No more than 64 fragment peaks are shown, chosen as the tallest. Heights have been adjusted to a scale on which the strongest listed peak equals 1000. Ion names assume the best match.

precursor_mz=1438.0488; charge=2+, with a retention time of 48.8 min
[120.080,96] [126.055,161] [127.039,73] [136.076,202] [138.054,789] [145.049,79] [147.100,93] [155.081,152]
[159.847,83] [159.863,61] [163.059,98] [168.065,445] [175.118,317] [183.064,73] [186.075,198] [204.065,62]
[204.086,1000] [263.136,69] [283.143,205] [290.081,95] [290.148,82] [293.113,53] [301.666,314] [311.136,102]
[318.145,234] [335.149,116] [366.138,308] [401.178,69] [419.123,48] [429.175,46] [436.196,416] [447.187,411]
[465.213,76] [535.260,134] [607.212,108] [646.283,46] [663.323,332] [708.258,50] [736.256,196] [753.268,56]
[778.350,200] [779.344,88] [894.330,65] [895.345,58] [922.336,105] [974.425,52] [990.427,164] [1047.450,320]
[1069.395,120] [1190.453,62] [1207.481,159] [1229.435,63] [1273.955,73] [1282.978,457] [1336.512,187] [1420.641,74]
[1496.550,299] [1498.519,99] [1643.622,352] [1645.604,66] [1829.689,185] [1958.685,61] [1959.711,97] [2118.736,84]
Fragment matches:
175.12  y1 +R
335.15  y2 +C(+57.02)
436.20  y3 +T
535.26  y4 +V
663.32  y5 +Q
778.35  y6 +D
990.43  y8 +PD
1047.45  y9 +G
1207.48  y10 +C(+57.02)
1336.51  y11 +E
1496.55  y12 +C(+57.02)
1643.62  y13 +F
1829.69  y14 +W
1282.98  y20++
311.14  b2 +FY
465.21  b4 +PG
1190.45  y10-NH3
1273.96  y20-H2O++
283.14  a2
155.08  internal-PG
290.08  internal-EC(+57.02)
293.11  internal-YE
318.15  internal-YPG
419.12  internal-EC(+57.02)E
447.19  internal-PGYE
607.21  internal-PGYEC(+57.02)
736.26  internal-PGYEC(+57.02)E
120.08  immonium F
136.08  immonium Y
Likeliest peptide: FYPGYEC(+57.02)EWFC(+57.02)EC(+57.02)GPDDQVTC(+57.02)R
Reliability: near certain, 99%
Not ruled out: n/a
Modified residues: carbamidomethylation on C7, carbamidomethylation on C11, carbamidomethylation on C13 and carbamidomethylation on C21
Elemental formula: C124H167N31O41S4
Mass error: +0.4 ppm
Intensity explained: 52%
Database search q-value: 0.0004
Peptide ends: one end was not made by the enzyme

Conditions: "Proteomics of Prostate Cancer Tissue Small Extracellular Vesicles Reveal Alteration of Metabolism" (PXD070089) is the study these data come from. Biological source: Mus musculus. Experimental condition: material: prostate tissue small extracellular vesicles; extract: ultracentrifugation with iodixanol density cushion. Digested with trypsin. Instrument used: Q Exactive HF. Fragmentation used: HCD.